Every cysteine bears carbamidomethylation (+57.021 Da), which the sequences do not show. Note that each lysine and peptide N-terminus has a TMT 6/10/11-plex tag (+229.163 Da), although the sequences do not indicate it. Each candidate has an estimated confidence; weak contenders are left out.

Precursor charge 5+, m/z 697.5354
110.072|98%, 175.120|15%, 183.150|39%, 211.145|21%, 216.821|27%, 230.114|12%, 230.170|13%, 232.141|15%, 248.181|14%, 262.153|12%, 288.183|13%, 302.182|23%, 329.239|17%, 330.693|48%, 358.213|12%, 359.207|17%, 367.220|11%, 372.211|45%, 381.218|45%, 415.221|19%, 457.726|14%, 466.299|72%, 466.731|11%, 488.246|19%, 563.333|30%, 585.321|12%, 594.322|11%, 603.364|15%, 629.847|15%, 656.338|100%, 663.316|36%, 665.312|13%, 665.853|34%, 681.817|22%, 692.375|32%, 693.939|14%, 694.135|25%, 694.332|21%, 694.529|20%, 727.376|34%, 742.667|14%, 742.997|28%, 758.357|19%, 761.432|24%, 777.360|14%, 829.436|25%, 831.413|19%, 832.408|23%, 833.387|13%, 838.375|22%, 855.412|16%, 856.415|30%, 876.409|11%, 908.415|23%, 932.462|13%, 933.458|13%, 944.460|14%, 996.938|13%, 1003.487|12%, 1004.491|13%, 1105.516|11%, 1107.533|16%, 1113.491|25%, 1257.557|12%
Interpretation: VHHGTPLSEAPHDDAHGNFQYDHEAFLGR
Conf.: 99%
Close rivals: none found
Calculated monoisotopic mass: 3482.6344 Da
Error: +1.8 ppm
Backbone bonds with an ion: 17 of 28
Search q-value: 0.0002
Neutral mass: 3482.641 Da
Order not fixed by the main ion series: P6-L7, S8-E9, P11-H16, N18-Q20, A25-L27
Assignments: 175.12: y1, 232.14: y2, 563.33: y5, 692.38: y6, 829.44: y7, 415.22: y7^2, 944.46: y8, 1107.53: y9, 777.36: y13^2, 1113.49: y19^2, 742.67: y19^3, 838.38: y22^3, 908.42: y24^3, 329.24: b1, 466.30: b2, 603.36: b3, 302.18: b3^2, 330.69: b4^2, 761.43: b5, 381.22: b5^2, 594.32: b9^2, 629.85: b10^2, 663.32: b17^3, 372.21: b5-H2O^2, 585.32: b9-H2O^2, 693.94: precursor-H2O^5, 694.14: precursor-NH3^5, 183.15: PL-CO internal, 211.15: PL internal, 110.07: immonium H, 230.17: tag ion, 694.33: precursor-NH3^5+i, 694.53: precursor-NH3^5+2i, 743.00: y19^3+i
Apparently also in the isolation window: LCCPATATQEAPAPESR [z=3] - 262.15: y2, 488.25: y4, 656.34: y6, 727.38: y7, 831.41: b5, 856.42: y8, 932.46: b6, 1003.49: b7

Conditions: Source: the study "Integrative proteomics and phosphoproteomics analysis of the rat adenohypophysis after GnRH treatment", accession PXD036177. The material is from Rattus norvegicus. Sample conditions: material: adenohypophysis; multiplexed conditions: negative control and GnRH (gonadorelin) treated. Proteolysis was carried out with trypsin. The measurements used Q Exactive HF as the mass spectrometer and HCD for fragmentation.